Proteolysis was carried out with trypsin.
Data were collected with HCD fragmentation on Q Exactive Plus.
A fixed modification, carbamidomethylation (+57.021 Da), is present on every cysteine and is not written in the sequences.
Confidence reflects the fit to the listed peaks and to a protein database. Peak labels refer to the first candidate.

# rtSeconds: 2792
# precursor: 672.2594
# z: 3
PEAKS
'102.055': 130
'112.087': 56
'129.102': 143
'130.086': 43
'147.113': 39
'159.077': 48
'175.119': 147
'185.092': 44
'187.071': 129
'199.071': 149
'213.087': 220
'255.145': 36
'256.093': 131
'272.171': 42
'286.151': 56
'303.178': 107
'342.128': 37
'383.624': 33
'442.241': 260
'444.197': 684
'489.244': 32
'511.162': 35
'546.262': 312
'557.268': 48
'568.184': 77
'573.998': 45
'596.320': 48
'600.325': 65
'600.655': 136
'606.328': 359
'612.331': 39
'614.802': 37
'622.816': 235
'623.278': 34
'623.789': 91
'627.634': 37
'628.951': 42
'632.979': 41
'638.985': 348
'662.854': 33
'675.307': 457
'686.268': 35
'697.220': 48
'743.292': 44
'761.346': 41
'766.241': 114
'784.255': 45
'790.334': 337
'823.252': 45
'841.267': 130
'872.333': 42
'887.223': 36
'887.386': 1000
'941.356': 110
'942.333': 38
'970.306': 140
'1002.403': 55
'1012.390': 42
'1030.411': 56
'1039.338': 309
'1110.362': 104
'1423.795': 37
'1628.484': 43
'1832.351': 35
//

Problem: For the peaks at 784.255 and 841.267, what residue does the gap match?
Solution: The peaks are 57.012 apart, matching glycine (G) with residue mass 57.021.

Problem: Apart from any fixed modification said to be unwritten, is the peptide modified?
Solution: Yes. Mods: phosphorylation on S3.

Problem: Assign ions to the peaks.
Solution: 175.12 is y1 | 303.18 is y3 | 489.24 is y5 | 546.26 is y6 | 675.31 is y7 | 790.33 is y8 | 887.39 is y9 | 444.20 is y9++ | 286.15 is b2 | 697.22 is b5 | 784.26 is b6 | 841.27 is b7 | 686.27 is b6-H3PO4 | 766.24 is b6-H2O | 383.62 is b6-H2O++ | 743.29 is b7-H3PO4 | 872.33 is b8-H3PO4 | 1039.34 is b9-H2O | 1030.41 is b10-H3PO4 | 159.08 is internal SA | 185.09 is internal PD-CO | 187.07 is internal GE | 213.09 is internal PD | 342.13 is internal PDE | 102.06 is immonium E | 112.09 is immonium R-NH3

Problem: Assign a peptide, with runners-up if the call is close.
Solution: RES(+79.97)DESGESAPDEGGEGAR
Confidence: 0.99

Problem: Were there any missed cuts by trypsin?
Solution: No cut occurred after R1, so the count is 1.

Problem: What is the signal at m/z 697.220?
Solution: The m/z 697.220 peak is b5, meaning the first 5 residues (RESDE), charge 1+.